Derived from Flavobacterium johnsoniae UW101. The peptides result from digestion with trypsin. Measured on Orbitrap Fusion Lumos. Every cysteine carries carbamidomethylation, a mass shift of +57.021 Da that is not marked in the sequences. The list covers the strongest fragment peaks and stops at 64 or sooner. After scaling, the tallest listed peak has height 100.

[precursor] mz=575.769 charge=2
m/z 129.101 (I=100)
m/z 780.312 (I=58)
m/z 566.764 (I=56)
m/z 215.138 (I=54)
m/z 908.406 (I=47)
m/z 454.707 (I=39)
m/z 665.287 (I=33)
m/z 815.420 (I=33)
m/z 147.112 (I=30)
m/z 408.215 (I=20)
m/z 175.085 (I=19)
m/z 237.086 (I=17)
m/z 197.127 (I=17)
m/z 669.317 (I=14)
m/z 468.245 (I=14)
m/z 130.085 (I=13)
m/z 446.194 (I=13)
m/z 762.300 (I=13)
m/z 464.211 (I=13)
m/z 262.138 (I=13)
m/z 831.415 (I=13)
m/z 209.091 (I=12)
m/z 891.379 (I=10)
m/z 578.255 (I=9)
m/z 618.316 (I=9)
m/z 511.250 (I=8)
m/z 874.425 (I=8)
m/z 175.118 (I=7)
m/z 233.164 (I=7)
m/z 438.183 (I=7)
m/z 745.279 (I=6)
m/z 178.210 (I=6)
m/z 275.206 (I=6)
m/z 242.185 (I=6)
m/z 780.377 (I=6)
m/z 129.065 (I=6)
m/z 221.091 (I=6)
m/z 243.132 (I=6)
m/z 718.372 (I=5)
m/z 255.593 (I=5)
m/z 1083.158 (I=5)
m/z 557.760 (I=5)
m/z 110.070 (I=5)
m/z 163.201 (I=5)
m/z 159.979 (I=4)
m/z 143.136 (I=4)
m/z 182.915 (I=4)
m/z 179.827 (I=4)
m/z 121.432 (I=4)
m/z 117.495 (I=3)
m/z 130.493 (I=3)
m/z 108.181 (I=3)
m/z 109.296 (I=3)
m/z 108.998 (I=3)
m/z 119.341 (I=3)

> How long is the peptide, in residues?
Its length is 9 residues.

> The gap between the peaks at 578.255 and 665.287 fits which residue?
With a residue mass of 87.032, serine (S) matches the gap of 87.032.

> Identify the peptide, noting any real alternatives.
* EIKDSNW[+15.9949]DK (confidence 0.90)

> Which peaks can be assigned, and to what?
147.112,y1 +K
262.138,y2 +D
464.211,y3 +W[+15.9949]
578.255,y4 +N
665.287,y5 +S
780.312,y6 +D
908.406,y7 +K
454.707,y7^2
511.250,y8^2 +I
243.132,b2 +EI
129.101,y1-18
130.085,y1-17
762.300,y6-18
891.379,y7-17
446.194,y7-17^2
468.245,b4-18
669.317,b6-18
215.138,a2
566.764,precursor-18^2
242.185,int. IK